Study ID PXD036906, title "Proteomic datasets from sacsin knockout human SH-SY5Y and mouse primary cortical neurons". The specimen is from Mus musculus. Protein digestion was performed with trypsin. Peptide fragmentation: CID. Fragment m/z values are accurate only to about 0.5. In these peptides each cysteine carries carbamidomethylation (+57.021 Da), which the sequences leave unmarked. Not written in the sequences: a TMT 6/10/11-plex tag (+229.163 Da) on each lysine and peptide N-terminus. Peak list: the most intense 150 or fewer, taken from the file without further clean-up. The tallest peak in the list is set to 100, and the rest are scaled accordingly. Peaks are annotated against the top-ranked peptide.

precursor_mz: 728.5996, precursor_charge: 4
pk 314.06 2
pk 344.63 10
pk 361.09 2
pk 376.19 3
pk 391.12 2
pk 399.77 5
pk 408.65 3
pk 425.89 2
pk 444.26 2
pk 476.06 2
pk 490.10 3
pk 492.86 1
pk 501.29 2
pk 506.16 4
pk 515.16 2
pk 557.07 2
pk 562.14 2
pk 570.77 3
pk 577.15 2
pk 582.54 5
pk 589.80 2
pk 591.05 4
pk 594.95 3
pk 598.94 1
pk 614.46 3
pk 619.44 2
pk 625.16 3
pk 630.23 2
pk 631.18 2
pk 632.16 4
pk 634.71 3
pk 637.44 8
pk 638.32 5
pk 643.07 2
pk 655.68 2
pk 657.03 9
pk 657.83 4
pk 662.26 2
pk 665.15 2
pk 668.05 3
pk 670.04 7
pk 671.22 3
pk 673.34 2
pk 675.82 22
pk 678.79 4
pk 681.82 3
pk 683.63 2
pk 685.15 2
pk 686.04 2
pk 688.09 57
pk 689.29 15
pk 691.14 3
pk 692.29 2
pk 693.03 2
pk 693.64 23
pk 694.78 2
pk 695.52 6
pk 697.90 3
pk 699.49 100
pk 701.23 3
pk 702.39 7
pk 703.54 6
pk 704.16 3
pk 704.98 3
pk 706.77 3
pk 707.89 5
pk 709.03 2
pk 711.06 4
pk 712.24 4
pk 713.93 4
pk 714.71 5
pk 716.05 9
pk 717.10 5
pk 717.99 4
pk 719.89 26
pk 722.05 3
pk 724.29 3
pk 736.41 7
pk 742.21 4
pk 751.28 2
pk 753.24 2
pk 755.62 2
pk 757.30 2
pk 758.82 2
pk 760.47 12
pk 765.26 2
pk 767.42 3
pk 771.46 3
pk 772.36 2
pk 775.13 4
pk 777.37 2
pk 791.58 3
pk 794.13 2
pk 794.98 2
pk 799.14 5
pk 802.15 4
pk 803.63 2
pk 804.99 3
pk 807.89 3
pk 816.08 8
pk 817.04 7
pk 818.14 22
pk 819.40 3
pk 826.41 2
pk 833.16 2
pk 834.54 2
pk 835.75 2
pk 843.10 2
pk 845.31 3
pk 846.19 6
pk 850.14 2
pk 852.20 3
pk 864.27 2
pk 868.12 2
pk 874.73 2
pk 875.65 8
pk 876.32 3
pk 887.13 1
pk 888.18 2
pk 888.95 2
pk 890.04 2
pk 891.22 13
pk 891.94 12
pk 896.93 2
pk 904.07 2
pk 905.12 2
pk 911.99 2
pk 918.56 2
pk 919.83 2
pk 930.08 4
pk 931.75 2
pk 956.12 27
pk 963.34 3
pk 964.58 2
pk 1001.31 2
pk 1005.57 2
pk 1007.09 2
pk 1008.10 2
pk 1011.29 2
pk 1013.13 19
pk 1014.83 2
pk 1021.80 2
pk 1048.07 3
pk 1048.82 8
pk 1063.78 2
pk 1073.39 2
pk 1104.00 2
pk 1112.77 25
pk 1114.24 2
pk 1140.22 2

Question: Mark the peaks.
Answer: 344.63 [y6²⁺], 490.10 [y4], 591.05 [y5], 688.09 [y6], 689.29 [y6 isotope], 760.47 [b10²⁺], 816.08 [y7], 891.22 [b12²⁺ or y15-H2O²⁺], 956.12 [b13²⁺], 1001.31 [y9], 1013.13 [b14²⁺], 1048.82 [b15²⁺], 1112.77 [b16²⁺]

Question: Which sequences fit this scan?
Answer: EIENYPHFFLDFENAQPTEGER
Estimated confidence: high
Alternatives: -

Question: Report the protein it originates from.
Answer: CYFIP-related Rac1 interactor A (Cyria, Q8BHZ0), residues 11 to 32.

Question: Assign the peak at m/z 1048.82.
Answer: m/z 1048.82 = b15²⁺; the first 15 residues (EIENYPHFFLDFENA), charge 2+.